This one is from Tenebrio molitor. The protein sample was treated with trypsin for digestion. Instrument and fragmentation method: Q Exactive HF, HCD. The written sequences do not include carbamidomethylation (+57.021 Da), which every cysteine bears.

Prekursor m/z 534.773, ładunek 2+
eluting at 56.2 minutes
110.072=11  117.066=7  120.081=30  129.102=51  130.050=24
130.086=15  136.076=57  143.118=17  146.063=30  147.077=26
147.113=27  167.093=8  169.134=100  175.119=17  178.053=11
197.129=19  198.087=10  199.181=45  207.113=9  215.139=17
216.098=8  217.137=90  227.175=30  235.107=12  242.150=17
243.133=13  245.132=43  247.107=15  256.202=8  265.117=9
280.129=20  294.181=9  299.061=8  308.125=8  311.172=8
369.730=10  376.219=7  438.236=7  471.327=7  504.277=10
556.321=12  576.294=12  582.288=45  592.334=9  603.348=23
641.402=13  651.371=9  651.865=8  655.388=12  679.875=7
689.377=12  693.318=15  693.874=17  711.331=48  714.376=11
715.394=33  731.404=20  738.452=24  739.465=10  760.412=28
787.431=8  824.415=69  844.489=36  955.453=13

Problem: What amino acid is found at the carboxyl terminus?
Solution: It is lysine (K).

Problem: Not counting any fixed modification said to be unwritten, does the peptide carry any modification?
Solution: No reportable modification.

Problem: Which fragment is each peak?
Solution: 147.11 is y1+; 294.18 is y2+; 438.24 is y4+; 582.29 is y6+; 711.33 is y7+; 824.42 is y8+; 955.45 is y9+; 245.13 is b2+; 129.10 is y1-H2O+; 130.09 is y1-NH3+; 693.32 is y7-H2O+; 217.14 is a2+; 120.08 is immonium F

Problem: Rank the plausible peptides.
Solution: LMIEGSGSFK
Est. probability: 0.99

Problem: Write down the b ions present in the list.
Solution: b2.

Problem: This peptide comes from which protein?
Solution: Apolipophorin (GEV33_014302, A0A8J6LD42), residues 1978 to 1987.